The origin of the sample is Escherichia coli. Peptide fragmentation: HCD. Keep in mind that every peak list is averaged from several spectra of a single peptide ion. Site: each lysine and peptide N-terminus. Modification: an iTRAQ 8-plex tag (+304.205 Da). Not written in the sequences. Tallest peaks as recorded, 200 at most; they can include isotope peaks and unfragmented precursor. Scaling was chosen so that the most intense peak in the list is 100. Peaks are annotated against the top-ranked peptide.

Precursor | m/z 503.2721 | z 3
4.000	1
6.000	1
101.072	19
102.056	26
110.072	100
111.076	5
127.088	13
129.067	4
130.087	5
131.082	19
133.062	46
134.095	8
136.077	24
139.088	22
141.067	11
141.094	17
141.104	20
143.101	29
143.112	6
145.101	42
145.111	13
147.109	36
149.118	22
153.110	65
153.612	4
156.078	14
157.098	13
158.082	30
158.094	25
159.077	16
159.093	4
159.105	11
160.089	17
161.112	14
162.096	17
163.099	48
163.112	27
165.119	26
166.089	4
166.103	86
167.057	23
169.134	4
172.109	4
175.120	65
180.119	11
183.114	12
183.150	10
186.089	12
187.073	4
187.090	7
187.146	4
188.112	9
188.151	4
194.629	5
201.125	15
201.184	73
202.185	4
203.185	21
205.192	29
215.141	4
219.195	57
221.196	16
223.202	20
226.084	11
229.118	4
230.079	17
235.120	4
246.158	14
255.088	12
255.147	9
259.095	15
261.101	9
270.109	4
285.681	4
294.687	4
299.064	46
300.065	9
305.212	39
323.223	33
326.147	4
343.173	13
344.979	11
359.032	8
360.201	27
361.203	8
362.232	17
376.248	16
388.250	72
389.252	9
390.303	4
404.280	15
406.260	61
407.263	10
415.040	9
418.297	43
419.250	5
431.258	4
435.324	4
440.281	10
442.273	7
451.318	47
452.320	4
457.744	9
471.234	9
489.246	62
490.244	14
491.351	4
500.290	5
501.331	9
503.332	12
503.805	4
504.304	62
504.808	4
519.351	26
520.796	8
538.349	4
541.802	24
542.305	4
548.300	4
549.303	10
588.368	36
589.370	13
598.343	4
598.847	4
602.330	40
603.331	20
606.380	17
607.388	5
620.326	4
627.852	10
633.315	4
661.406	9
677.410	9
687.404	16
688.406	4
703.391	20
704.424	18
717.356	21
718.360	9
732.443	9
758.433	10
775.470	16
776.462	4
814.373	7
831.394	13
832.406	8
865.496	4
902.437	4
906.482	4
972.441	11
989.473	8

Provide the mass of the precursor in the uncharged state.
1506.794 Da, i.e. (m/z − 1.00728) × 3.

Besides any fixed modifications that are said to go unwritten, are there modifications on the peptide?
Nope.

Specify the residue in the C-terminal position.
R, arginine.

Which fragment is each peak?
102.06 -> imm(E), 158.09 -> y1-17, 175.12 -> y1, 246.16 -> y2, 305.21 -> whole tag, 343.17 -> y3-17, 360.20 -> y3, 361.20 -> y3 isotope, 406.26 -> b1, 407.26 -> b1 isotope, 471.23 -> y4-18, 489.25 -> y4, 490.24 -> y4 isotope, 491.35 -> a2, 501.33 -> b2-18, 519.35 -> b2, 588.37 -> b3-18, 589.37 -> b3-18 isotope, 602.33 -> y5, 603.33 -> y5 isotope, 606.38 -> b3, 607.39 -> b3 isotope, 677.41 -> b4, 717.36 -> y6, 718.36 -> y6 isotope, 814.37 -> y7-17, 831.39 -> y7, 832.41 -> y7 isotope, 902.44 -> y8, 906.48 -> b6, 972.44 -> y9-17, 989.47 -> y9

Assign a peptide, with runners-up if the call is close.
TISANDLENAR
Estimated confidence: almost certain, 99%

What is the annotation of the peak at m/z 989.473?
The identity of the m/z 989.473 peak is y9: the last 9 residues (SANDLENAR), charge 1+.

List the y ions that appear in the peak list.
y1, y2, y3, y4, y5, y6, y7, y8 and y9.

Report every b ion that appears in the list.
b1, b2, b3, b4 and b6.